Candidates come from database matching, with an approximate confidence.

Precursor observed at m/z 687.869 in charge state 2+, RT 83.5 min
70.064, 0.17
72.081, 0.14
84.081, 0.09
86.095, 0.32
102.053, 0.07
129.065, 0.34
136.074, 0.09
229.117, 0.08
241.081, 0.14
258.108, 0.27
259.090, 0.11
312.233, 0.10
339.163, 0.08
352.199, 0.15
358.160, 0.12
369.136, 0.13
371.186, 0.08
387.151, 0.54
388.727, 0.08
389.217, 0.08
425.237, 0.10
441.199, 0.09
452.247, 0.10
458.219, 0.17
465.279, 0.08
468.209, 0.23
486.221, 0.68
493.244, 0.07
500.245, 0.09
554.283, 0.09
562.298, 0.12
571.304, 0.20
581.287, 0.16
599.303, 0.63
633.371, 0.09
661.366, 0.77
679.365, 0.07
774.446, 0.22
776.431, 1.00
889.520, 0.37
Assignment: GAEEVIPVDIHVP (secure, 99%)
Formula: C62H99N15O20
Explained intensity: 81%
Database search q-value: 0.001
Source protein: NADH dehydrogenase (nuoB, I3R385)
Residues: 152-164
Protein's organism: Haloferax mediterranei
Order taken from the database: G1-A2, V8-D9, H11-P13
Marked peaks: 776.431 = y7 | 661.366 = y6-H2O | 486.221 = b5 | 599.303 = b6 | 387.151 = b4 | 889.520 = y8 | 129.065 = b2 | 86.095 = immonium L/I | 258.108 = b3 | 468.209 = b5-H2O | 571.304 = a6 | 70.064 = immonium P | 581.287 = b6-H2O | 352.199 = y3 | 241.081 = internal-EE-H2O | 72.081 = immonium V | 369.136 = b4-H2O | 562.298 = y5-H2O | 358.160 = internal-EEV | 259.090 = internal-EE | 425.237 = internal-IPVD | 465.279 = y4 | 229.117 = internal-EV | 679.365 = y6

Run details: The material is from Haloferax mediterranei ATCC 33500. Sample details: strain: R-4 (ATCC 33500); material: membrane fraction (detergent micelles); genotype: wild type; treatment: anaerobic with 50 mM nitrate (denitrifying); time: 6 days anaerobic incubation; medium: 20% salt water with 0.5% yeast extract; extract: Triton X-100 solubilised membrane proteins; method: reversed-phase peptide LC, positive ESI QTOF, Auto MS/MS. Peptides were generated by digestion with trypsin. Ions fragmented via CID.